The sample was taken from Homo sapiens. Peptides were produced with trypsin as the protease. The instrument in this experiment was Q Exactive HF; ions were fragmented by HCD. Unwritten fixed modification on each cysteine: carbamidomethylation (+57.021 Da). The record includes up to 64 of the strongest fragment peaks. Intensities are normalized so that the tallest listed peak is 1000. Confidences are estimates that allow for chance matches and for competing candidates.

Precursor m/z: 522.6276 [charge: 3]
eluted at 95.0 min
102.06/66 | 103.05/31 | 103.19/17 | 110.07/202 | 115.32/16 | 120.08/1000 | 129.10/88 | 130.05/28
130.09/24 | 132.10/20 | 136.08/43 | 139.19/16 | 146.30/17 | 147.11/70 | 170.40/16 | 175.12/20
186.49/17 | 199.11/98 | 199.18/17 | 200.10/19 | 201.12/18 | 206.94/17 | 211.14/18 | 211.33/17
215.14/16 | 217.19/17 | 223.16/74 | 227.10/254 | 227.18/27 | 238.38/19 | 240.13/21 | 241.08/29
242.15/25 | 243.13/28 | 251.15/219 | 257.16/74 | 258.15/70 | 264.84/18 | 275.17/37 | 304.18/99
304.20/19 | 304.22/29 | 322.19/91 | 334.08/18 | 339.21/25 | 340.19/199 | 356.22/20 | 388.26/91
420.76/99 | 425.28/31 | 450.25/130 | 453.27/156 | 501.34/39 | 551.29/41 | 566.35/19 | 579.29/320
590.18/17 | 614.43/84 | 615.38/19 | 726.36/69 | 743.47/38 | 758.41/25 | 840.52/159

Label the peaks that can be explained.
102.06 [Imm-E], 110.07 [Imm-H], 120.08 [Imm-F], 129.10 [y1-H2O], 130.09 [y1-NH3], 147.11 [y1], 199.11 [internal PE-CO], 199.18 [internal II-CO], 200.10 [internal AQ], 215.14 [internal EI-CO], 223.16 [a2], 227.10 [internal PE], 227.18 [internal II], 242.15 [internal IQ], 243.13 [internal EI], 251.15 [b2], 257.16 [y2-H2O], 258.15 [y2-NH3], 275.17 [y2], 304.18 [b3-H2O], 322.19 [b3], 340.19 [internal PEI], 356.22 [internal EII], 388.26 [y3], 420.76 [y7 2+], 450.25 [b4], 453.27 [internal PEII], 501.34 [y4], 551.29 [a5], 579.29 [b5], 614.43 [y5], 726.36 [b6], 743.47 [y6], 840.52 [y7]

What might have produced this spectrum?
{"HLAQEFPEIIIQK": 0.99}

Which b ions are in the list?
b2, b3, b4, b5 and b6.